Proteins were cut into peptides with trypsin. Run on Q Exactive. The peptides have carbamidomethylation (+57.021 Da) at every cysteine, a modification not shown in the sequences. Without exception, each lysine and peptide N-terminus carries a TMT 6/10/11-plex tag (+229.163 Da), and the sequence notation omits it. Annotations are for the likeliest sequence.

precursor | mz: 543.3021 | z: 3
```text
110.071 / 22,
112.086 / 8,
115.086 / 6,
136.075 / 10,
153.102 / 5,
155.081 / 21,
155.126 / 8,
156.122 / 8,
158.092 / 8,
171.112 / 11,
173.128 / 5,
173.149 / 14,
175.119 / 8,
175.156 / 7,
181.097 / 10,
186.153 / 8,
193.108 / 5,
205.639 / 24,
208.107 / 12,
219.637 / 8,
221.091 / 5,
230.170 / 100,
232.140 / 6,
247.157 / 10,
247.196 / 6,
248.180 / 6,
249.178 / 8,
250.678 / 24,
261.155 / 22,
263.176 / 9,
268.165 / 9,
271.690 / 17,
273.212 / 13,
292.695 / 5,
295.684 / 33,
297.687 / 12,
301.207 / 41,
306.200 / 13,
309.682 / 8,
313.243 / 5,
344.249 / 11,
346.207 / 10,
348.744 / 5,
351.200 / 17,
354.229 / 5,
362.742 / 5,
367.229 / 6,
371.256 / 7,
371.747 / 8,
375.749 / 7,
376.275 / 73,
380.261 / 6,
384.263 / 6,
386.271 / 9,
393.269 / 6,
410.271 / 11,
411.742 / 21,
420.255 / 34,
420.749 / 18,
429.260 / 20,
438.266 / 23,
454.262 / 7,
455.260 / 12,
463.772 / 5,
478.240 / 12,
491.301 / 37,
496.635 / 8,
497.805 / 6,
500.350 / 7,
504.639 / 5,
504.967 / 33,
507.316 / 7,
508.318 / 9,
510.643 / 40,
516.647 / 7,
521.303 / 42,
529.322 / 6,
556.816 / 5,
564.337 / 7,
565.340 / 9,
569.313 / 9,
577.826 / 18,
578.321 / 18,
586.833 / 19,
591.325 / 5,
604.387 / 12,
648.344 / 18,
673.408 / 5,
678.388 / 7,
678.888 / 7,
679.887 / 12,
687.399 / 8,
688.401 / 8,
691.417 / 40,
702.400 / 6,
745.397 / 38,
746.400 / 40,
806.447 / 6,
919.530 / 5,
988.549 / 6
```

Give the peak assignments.
y1 +K (376.28), y2 +D (491.30), y3 +I (604.39), y4 +S (691.42), y5 +D (806.45), y6 +L (919.53), b1 +R (386.27), b2^2 +R (271.69), y4-H2O (673.41), y7-H3PO4 (988.55), b2-NH3^2 (263.18), b3-H3PO4^2 (306.20), b4-H3PO4^2 (362.74), b5-H3PO4^2 (420.26), b6-H3PO4^2 (463.77), b8-H3PO4^2 (577.83), precursor-H3PO4^3 (510.64), imm R-NH3 (112.09), cleaved tag (230.17)

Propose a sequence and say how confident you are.
RRS[+79.9663]LDSIDK (prob. 90%) or RRS[+79.9663]LDSLDK (prob. 5%)
Leucine and isoleucine cannot be told apart here.

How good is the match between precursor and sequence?
The calculated m/z is 543.3026, so the error is -0.9 ppm.

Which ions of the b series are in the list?
b1 and b2.